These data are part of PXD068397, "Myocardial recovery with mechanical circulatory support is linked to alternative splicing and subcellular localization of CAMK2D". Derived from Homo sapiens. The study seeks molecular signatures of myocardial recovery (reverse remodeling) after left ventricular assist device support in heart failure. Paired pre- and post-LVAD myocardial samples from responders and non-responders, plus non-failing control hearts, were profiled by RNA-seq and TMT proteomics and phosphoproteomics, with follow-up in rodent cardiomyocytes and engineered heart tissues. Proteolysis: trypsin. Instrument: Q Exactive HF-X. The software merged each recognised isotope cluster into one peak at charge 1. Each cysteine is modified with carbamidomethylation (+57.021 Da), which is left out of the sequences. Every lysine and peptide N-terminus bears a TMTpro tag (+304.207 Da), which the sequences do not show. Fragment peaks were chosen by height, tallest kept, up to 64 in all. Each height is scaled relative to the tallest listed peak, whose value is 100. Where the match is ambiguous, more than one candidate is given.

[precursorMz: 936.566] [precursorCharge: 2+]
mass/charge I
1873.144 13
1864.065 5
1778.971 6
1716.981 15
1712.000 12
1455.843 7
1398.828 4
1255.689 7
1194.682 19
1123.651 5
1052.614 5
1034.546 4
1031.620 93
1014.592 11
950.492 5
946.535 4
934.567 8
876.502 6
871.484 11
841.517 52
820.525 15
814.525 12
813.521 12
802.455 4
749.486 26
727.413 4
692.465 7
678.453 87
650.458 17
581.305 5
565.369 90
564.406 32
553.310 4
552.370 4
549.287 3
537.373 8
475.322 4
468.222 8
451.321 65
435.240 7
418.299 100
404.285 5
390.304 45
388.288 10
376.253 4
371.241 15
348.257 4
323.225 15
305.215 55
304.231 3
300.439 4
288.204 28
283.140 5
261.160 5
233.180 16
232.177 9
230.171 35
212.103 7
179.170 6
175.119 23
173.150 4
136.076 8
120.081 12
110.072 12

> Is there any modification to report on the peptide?
No.

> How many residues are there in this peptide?
11 residues long.

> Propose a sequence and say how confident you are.
  IFLYPNAGQLK, 99%

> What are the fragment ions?
imm(F) (120.08), imm(Y) (136.08), internal PN (212.10), internal FL (261.16), internal PNA (283.14), whole tag (305.22), a1 (390.30), b1 (418.30), y1 (451.32), internal PNAGQ (468.22), a2 (537.37), y2 (564.41), b2 (565.37), internal PNAGQL (581.31), a3 (650.46), b3 (678.45), y3 (692.47), y4 (749.49), a4 (813.52), a4 isotope (814.53), y5 (820.53), b4 (841.52), y6 (934.57), y7-NH3 (1014.59), y7 (1031.62), b6 (1052.61), b7 (1123.65), y8 (1194.68)

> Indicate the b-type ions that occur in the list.
b1, b2, b3, b4, b6 and b7.